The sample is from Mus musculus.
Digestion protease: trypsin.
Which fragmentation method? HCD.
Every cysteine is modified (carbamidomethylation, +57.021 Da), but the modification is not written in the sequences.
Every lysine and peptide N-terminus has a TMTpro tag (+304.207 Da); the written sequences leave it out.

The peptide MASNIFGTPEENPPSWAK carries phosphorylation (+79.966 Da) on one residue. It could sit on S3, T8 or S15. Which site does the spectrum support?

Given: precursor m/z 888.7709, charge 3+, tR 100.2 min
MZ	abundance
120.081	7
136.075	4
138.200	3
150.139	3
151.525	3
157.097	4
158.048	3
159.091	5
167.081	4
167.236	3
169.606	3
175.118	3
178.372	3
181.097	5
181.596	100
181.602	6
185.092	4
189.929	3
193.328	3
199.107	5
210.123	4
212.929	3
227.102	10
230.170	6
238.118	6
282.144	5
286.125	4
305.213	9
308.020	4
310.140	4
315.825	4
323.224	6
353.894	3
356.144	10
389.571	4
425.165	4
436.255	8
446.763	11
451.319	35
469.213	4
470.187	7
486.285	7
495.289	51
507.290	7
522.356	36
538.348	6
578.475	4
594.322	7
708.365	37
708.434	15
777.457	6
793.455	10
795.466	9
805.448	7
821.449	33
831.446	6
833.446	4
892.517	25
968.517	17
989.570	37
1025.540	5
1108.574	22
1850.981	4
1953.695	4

T8 is the modified position, so the peptide reads MASNIFGT(ph)PEENPPSWAK. The observation of b4 at 708.365, b5 at 821.449 and b6 at 968.517 is consistent with T8 and inconsistent with S3. Ion evidence (y6²⁺ at 495.289, y5 at 892.517 and y6 at 989.570) fits T8, not S15.

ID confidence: 99%
Ion assignments: 495.289 -> y6²⁺, 708.365 -> b4, 989.570 -> y6, 522.356 -> y2, 451.319 -> y1, 821.449 -> b5, 892.517 -> y5, 1108.574 -> b8-H3PO4, 968.517 -> b6, 708.434 -> y3, 446.763 -> y5²⁺, 356.144 -> int. PEE, 793.455 -> a5, 227.102 -> int. PE, 795.466 -> y4, 305.213 -> tag ion, 436.255 -> b1, 486.285 -> y6-H2O²⁺, 594.322 -> b3, 120.081 -> F immonium, 470.187 -> int. PEEN, 507.290 -> b2, 777.457 -> y4-H2O, 1025.540 -> b7, 159.091 -> W immonium, 282.144 -> int. PPS, 199.107 -> int. PE-CO, 185.092 -> int. PS, 167.081 -> int. PS-H2O, 157.097 -> int. PS-CO